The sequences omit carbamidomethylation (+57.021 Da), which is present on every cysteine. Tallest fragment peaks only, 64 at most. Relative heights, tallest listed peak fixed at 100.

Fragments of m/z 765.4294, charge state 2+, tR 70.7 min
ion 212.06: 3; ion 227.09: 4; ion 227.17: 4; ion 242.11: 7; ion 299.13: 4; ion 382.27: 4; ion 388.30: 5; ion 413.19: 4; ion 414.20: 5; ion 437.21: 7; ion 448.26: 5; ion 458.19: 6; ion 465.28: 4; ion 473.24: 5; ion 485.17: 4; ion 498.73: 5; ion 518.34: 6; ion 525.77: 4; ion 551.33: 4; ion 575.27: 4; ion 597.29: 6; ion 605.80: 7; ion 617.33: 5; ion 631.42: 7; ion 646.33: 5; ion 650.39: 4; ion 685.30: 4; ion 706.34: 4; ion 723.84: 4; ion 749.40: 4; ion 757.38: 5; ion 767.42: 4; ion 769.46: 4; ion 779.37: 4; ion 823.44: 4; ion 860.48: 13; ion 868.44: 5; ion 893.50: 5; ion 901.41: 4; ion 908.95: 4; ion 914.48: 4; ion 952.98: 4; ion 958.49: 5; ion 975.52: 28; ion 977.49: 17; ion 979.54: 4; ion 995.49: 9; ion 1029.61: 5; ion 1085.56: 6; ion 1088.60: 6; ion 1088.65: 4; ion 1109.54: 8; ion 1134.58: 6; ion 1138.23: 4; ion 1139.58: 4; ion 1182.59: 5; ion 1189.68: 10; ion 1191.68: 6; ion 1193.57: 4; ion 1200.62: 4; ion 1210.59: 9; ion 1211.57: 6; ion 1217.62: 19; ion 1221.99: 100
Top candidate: (+26)-TNVPLSELVYGALK
Estimated confidence: about even
Close rivals: none found
Measured neutral mass: 1528.844 Da
Identified fragments:
ion 212.06: 3 (n/a); ion 227.09: 4 (n/a); ion 227.17: 4 (n/a); ion 242.11: 7 (b2); ion 299.13: 4 (n/a); ion 382.27: 4 (n/a); ion 388.30: 5 (n/a); ion 413.19: 4 (n/a); ion 414.20: 5 (n/a); ion 437.21: 7 (n/a); ion 448.26: 5 (n/a); ion 458.19: 6 (n/a); ion 465.28: 4 (n/a); ion 473.24: 5 (n/a); ion 485.17: 4 (n/a); ion 498.73: 5 (n/a); ion 518.34: 6 (n/a); ion 525.77: 4 (n/a); ion 551.33: 4 (n/a); ion 575.27: 4 (n/a); ion 597.29: 6 (n/a); ion 605.80: 7 (n/a); ion 617.33: 5 (n/a); ion 631.42: 7 (n/a); ion 646.33: 5 (n/a); ion 650.39: 4 (y6); ion 685.30: 4 (n/a); ion 706.34: 4 (n/a); ion 723.84: 4 (n/a); ion 749.40: 4 (n/a); ion 757.38: 5 (n/a); ion 767.42: 4 (n/a); ion 769.46: 4 (n/a); ion 779.37: 4 (n/a); ion 823.44: 4 (n/a); ion 860.48: 13 (n/a); ion 868.44: 5 (n/a); ion 893.50: 5 (n/a); ion 901.41: 4 (n/a); ion 908.95: 4 (n/a); ion 914.48: 4 (n/a); ion 952.98: 4 (n/a); ion 958.49: 5 (n/a); ion 975.52: 28 (n/a); ion 977.49: 17 (n/a); ion 979.54: 4 (b9); ion 995.49: 9 (n/a); ion 1029.61: 5 (n/a); ion 1085.56: 6 (n/a); ion 1088.60: 6 (n/a); ion 1088.65: 4 (n/a); ion 1109.54: 8 (n/a); ion 1134.58: 6 (n/a); ion 1138.23: 4 (n/a); ion 1139.58: 4 (n/a); ion 1182.59: 5 (b11-NH3); ion 1189.68: 10 (y11); ion 1191.68: 6 (n/a); ion 1193.57: 4 (n/a); ion 1200.62: 4 (n/a); ion 1210.59: 9 (n/a); ion 1211.57: 6 (n/a); ion 1217.62: 19 (n/a); ion 1221.99: 100 (n/a)

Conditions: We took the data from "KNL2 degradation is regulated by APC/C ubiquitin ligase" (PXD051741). The biological material was derived from Arabidopsis thaliana. Proteolysis was carried out with trypsin. Measured on maXis.